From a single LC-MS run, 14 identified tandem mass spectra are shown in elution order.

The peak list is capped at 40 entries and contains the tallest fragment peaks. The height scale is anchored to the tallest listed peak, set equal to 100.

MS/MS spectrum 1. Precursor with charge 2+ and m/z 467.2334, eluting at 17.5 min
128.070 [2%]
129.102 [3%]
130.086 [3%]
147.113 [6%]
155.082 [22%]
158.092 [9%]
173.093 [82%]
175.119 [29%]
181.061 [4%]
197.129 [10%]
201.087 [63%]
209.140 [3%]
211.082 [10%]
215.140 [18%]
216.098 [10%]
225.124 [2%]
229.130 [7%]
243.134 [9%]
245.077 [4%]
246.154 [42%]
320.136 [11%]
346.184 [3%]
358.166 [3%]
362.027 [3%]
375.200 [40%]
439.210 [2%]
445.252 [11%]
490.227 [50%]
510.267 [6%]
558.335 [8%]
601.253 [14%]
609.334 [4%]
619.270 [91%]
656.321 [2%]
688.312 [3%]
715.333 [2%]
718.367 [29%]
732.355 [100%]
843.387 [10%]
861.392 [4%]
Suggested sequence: SQC[Carbamidomethyl]LVNGR
How sure: highly likely
Calculated mass: 932.4498 Da
Matched peaks: 158.09 = y1-NH3, 175.12 = y1, 216.10 = b2, 346.18 = y3, 445.25 = y4, 558.34 = y5, 718.37 = y6
Probably co-isolated: AEIEDEAR (2+, m/z 466.72): 201.09 = b2, 246.15 = y2, 375.20 = y3, 490.23 = y4, 619.27 = y5, 732.36 = y6, 861.39 = y7

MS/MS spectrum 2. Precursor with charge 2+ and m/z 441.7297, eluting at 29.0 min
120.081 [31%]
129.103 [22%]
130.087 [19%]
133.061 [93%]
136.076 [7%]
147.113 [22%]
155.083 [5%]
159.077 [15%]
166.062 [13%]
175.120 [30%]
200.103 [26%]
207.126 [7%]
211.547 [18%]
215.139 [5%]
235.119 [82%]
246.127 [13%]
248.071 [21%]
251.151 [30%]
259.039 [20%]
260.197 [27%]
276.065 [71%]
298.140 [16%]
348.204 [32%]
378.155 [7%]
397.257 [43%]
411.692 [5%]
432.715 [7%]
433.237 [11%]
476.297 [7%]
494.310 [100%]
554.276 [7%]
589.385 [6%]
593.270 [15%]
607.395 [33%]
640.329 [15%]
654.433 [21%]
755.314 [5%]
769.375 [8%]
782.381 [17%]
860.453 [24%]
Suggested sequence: DC[Carbamidomethyl]LPHLK
How sure: almost certain
Calculated mass: 881.4429 Da
Matched peaks: 129.10 = y1-H2O, 130.09 = y1-NH3, 147.11 = y1, 248.07 = a2, 260.20 = y2, 276.07 = b2, 348.20 = int LPH, 397.26 = y3, 476.30 = y4-H2O, 494.31 = y4, 607.40 = y5

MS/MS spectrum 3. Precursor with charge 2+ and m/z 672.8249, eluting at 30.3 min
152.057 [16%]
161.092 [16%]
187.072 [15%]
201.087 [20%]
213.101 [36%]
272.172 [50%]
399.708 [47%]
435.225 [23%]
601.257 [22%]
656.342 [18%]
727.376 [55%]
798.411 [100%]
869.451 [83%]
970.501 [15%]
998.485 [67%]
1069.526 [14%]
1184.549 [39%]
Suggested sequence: ARVEAEAAAEADAA
How sure: almost certain
Calculated mass: 1343.6317 Da
Matched peaks: 161.09 = y2, 187.07 = int AD, 201.09 = int EA, 399.71 = b8^2, 435.23 = b9^2, 656.34 = b6, 727.38 = b7, 798.41 = b8, 869.45 = b9, 970.50 = a10, 998.49 = b10, 1069.53 = b11, 1184.55 = b12

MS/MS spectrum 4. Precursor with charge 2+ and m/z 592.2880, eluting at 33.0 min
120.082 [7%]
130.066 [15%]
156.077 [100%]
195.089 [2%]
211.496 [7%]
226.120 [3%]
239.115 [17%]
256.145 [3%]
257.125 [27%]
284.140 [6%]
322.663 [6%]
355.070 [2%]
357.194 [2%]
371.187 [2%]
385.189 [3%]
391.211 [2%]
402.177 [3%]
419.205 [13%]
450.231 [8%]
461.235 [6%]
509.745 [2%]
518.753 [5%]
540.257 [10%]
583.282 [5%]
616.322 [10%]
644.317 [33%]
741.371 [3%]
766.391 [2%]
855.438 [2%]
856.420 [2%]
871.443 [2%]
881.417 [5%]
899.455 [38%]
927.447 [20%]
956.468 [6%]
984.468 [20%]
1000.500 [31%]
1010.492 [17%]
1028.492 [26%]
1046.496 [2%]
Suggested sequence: FDRPQPWTH
How sure: almost certain
Calculated mass: 1182.5570 Da
Matched peaks: 120.08 = Imm-F, 156.08 = y1, 226.12 = int PQ, 239.12 = y2-H2O, 256.15 = int PW-CO, 257.13 = y2, 284.14 = int PW, 322.66 = b5^2, 371.19 = b6^2, 385.19 = int PWT, 391.21 = a3, 402.18 = b3-NH3, 419.21 = b3, 461.24 = y7^2, 509.75 = y8-H2O^2, 518.75 = y8^2, 540.26 = y4, 583.28 = p-H2O^2, 616.32 = a5, 644.32 = b5, 741.37 = b6, 899.46 = a7, 927.45 = b7, 1000.50 = a8, 1010.49 = b8-H2O, 1028.49 = b8

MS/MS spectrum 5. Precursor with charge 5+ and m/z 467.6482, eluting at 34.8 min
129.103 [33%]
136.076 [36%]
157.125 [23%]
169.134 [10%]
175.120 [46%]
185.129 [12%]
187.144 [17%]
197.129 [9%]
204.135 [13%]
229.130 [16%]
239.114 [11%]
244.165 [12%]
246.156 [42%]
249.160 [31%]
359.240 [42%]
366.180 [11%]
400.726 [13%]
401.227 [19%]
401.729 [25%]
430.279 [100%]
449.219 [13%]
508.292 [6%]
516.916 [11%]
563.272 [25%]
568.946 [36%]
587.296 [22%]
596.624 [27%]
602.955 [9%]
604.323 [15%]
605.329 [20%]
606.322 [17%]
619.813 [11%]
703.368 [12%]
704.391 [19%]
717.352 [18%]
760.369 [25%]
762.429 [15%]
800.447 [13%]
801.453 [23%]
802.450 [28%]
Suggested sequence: GVTHIALTHGHGDHVGDTVAIAR
How sure: highly likely
Calculated mass: 2333.1989 Da
Matched peaks: 129.10 = a2, 175.12 = y1, 185.13 = int IA, 229.13 = y2-NH3, 239.11 = int TH, 246.16 = y2, 359.24 = y3, 401.73 = y8^2, 430.28 = y4, 508.29 = b5, 568.95 = b17^3, 717.35 = b14^2, 802.45 = y8

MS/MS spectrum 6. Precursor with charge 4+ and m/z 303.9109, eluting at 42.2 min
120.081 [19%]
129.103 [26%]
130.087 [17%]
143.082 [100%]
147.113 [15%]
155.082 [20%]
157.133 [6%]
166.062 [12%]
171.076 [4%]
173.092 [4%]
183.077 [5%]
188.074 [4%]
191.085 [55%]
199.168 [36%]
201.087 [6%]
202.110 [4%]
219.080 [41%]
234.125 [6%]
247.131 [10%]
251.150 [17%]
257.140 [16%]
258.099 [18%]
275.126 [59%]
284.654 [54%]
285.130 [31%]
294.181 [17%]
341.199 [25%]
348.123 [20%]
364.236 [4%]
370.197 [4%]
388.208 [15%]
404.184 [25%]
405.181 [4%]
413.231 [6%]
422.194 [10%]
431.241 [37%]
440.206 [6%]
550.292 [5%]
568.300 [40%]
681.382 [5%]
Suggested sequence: SMEALIHHFK
How sure: almost certain
Calculated mass: 1211.6121 Da
Matched peaks: 120.08 = Imm-F, 129.10 = y1-H2O, 130.09 = y1-NH3, 147.11 = y1, 173.09 = int EA-CO, 183.08 = int EA-H2O, 191.09 = a2, 201.09 = int EA, 219.08 = b2, 247.13 = int HH-CO, 251.15 = int IH, 275.13 = int HH, 284.65 = y4^2, 294.18 = y2, 341.20 = y5^2, 348.12 = b3, 364.24 = int LIH, 388.21 = int IHH, 413.23 = y3-H2O, 422.19 = int HHF, 431.24 = y3, 550.29 = y4-H2O, 568.30 = y4, 681.38 = y5

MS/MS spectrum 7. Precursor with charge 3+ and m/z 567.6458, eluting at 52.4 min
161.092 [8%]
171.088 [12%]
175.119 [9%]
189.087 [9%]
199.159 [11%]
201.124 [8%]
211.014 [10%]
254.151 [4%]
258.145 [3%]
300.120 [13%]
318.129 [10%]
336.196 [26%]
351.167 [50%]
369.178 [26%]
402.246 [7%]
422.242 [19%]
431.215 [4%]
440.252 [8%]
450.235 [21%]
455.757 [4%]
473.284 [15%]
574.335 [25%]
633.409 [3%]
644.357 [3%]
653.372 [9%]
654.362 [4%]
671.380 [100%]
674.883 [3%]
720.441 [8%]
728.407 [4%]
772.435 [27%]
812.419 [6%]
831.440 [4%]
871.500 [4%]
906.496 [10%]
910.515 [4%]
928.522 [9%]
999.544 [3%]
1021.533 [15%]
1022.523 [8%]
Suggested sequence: TSEILSAAGVTPTALNR
How sure: almost certain
Calculated mass: 1699.9105 Da
Matched peaks: 161.09 = a2, 175.12 = y1, 189.09 = b2, 201.12 = int LS, 258.15 = int GVT, 300.12 = b3-H2O, 318.13 = b3, 336.20 = y6^2, 402.25 = y3, 431.22 = b4, 455.76 = y9-H2O^2, 473.28 = y4, 574.34 = y5, 653.37 = y6-H2O, 654.36 = y6-NH3, 671.38 = y6, 772.44 = y7, 812.42 = b9-H2O, 871.50 = y8, 910.52 = y9-H2O, 928.52 = y9

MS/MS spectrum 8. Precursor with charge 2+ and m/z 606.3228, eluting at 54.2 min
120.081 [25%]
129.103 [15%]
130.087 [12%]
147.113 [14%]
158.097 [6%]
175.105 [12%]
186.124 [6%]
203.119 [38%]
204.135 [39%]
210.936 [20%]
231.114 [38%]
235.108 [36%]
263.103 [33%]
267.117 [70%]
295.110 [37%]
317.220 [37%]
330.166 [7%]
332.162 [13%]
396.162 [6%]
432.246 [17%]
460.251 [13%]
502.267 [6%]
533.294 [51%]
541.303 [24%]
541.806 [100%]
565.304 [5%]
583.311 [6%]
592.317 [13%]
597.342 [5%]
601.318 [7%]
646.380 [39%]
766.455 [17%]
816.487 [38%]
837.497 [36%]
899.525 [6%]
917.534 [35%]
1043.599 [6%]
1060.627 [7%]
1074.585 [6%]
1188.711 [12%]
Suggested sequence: M[Oxidation]FTGIITDIGK
How sure: almost certain
Calculated mass: 1210.6268 Da
Matched peaks: 120.08 = Imm-F, 129.10 = y1-H2O, 130.09 = y1-NH3, 147.11 = y1, 186.12 = y2-H2O, 204.14 = y2, 231.11 = b2-CH4SO, 267.12 = a2, 295.11 = b2, 317.22 = y3, 330.17 = int ITD, 332.16 = b3-CH4SO, 396.16 = b3, 432.25 = y4, 502.27 = b5-CH4SO, 533.29 = y5, 646.38 = y6, 816.49 = y8, 899.53 = y9-H2O, 917.53 = y9

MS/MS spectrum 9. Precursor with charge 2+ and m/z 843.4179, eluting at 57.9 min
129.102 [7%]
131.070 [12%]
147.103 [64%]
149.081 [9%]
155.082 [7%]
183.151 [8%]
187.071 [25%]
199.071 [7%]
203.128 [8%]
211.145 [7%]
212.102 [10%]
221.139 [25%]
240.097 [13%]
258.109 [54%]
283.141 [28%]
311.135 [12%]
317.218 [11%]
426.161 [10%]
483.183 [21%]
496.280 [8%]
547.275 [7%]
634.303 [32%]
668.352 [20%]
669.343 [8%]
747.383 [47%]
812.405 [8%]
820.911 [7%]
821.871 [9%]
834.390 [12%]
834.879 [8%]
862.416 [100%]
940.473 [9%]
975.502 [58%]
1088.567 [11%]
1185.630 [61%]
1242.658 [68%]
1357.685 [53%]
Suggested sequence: EGAADGPLLDLSDDAVK
How sure: almost certain
Calculated mass: 1684.8156 Da
Matched peaks: 129.10 = y1-H2O, 155.08 = int GP, 183.15 = int PL-CO, 187.07 = b2, 211.15 = int PL, 240.10 = b3-H2O, 258.11 = b3, 311.14 = b4-H2O, 317.22 = y3, 426.16 = b5-H2O, 483.18 = b6-H2O, 547.28 = y5, 634.30 = y6, 747.38 = y7, 862.42 = y8, 975.50 = y9, 1088.57 = y10, 1185.63 = y11, 1242.66 = y12, 1357.69 = y13

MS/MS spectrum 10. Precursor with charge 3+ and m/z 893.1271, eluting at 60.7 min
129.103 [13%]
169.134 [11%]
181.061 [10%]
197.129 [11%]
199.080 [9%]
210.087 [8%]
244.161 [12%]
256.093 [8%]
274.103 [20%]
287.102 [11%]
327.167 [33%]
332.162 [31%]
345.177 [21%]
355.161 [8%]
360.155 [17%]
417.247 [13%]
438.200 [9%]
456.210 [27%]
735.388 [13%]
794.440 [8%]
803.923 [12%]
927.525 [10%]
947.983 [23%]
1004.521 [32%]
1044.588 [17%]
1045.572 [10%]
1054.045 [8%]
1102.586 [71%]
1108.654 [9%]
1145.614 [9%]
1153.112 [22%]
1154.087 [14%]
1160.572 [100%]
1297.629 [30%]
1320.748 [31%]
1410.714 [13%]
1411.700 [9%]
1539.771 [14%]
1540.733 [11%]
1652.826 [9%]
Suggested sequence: ESGVTPVLNQIELHPQFQQDELR
How sure: almost certain
Calculated mass: 2676.3507 Da
Matched peaks: 169.13 = int PV-CO, 197.13 = int PV, 256.09 = b3-H2O, 274.10 = b3, 345.18 = int SGVT, 355.16 = b4-H2O, 417.25 = y3, 456.21 = b5-H2O, 947.98 = y15^2, 1004.52 = y16^2, 1054.05 = y17^2, 1102.59 = y18^2, 1153.11 = y19^2, 1160.57 = y9, 1297.63 = y10, 1410.71 = y11, 1539.77 = y12, 1652.83 = y13

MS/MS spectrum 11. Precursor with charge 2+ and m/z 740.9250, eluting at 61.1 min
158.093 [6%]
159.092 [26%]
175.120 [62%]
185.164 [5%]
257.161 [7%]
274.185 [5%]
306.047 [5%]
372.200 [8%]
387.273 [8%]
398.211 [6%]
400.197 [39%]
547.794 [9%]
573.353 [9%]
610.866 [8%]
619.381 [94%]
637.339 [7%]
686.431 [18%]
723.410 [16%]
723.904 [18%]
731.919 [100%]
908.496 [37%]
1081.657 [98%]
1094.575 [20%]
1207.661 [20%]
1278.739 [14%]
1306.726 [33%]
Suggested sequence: QDRPNAILWLVR
How sure: almost certain
Calculated mass: 1479.8310 Da
Matched peaks: 158.09 = y1-NH3, 159.09 = Imm-W, 175.12 = y1, 257.16 = y2-NH3, 274.19 = y2, 372.20 = a3, 387.27 = y3, 398.21 = b7^2, 400.20 = b3, 547.79 = b9^2, 573.35 = y4, 610.87 = y10-NH3^2, 619.38 = y10^2, 686.43 = y5, 731.92 = p-H2O^2, 908.50 = b8, 1081.66 = y9, 1094.58 = b9, 1207.66 = b10, 1278.74 = a11, 1306.73 = b11

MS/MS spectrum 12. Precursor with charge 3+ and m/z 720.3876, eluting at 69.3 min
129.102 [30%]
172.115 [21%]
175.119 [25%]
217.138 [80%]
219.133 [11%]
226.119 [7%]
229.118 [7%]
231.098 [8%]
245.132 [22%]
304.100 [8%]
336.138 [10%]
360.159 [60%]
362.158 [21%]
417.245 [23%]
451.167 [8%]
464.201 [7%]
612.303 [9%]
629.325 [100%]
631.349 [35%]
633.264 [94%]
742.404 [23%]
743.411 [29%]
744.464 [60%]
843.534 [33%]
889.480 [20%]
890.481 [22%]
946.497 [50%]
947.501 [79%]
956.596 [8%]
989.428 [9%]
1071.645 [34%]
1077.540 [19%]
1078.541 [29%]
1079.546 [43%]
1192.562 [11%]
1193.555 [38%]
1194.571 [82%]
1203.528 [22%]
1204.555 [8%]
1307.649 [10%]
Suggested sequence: DKDTLTEEGVDLVIDQLKK
How sure: highly likely
Calculated mass: 2158.1369 Da
Matched peaks: 129.10 = y1-H2O, 226.12 = b2-H2O, 743.41 = y13^2, 744.46 = y6, 843.53 = y7, 956.60 = y8, 989.43 = b9, 1071.65 = y9, 1203.53 = b11
Probably co-isolated: MLDMGFIPDIER (2+, m/z 718.85): 175.12 = y1, 245.13 = b2, 360.16 = b3, 417.25 = y3, 629.33 = y5, 742.40 = y6, 889.48 = y7, 946.50 = y8, 1077.54 = y9, 1192.56 = y10

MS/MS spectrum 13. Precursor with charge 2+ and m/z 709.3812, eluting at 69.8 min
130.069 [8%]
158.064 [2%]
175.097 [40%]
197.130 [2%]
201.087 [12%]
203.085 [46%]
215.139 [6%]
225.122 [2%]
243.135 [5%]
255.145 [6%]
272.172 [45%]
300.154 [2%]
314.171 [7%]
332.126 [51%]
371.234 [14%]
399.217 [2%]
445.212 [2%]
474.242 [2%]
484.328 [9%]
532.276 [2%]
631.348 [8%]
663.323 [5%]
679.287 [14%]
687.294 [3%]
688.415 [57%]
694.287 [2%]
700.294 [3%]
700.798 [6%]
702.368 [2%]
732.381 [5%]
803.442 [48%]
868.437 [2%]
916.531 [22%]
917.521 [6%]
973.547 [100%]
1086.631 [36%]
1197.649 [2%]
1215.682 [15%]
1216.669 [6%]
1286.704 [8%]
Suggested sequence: MAELGLDGFLVPR
How sure: almost certain
Calculated mass: 1416.7435 Da
Matched peaks: 197.13 = int VP, 201.09 = int AE, 203.09 = b2, 215.14 = int EL-CO, 225.12 = int EL-H2O, 243.14 = int EL, 255.15 = y2-NH3, 272.17 = y2, 300.15 = int ELG, 314.17 = int AEL, 332.13 = b3, 445.21 = b4, 484.33 = y4, 688.42 = y6, 803.44 = y7, 916.53 = y8, 973.55 = y9, 1086.63 = y10, 1215.68 = y11, 1286.70 = y12

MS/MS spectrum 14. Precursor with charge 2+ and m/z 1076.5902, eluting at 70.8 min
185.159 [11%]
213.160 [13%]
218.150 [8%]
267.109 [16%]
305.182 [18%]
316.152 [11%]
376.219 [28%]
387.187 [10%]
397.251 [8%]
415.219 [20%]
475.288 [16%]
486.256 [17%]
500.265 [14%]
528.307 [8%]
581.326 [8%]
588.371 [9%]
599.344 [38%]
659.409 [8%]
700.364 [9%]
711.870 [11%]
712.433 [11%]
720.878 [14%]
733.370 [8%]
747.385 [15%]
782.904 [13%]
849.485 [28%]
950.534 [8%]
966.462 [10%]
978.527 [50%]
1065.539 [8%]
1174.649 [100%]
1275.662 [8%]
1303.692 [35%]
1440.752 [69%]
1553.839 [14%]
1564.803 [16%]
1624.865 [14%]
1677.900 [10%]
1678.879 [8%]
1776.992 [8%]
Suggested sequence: VLSDIAIHEPEAFAALVASAK
How sure: almost certain
Calculated mass: 2151.1576 Da
Matched peaks: 213.16 = b2, 218.15 = y2, 267.11 = int HE, 305.18 = y3, 316.15 = int LSD, 376.22 = y4, 387.19 = int SDIA, 415.22 = b4, 475.29 = y5, 528.31 = b5, 581.33 = b6-H2O, 588.37 = y6, 599.34 = b6, 659.41 = y7, 711.87 = b13^2, 720.88 = y14^2, 747.39 = b14^2, 782.90 = b15^2, 849.49 = b8, 950.53 = a9, 978.53 = b9, 1174.65 = y12, 1275.66 = b12, 1303.69 = y13, 1440.75 = y14, 1553.84 = y15, 1564.80 = b15, 1624.87 = y16, 1677.90 = b16

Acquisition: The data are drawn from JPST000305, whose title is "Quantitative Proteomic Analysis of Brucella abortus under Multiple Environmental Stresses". Sample source (organism): Brucella abortus. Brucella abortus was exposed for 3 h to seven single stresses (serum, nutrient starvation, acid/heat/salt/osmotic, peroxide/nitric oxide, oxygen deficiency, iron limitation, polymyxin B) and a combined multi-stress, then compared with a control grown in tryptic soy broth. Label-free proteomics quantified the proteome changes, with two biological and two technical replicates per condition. Conditions of this sample: strain: 104-M; material: cells. The protease here was trypsin. The mass spectrometer used for acquisition was Q Exactive.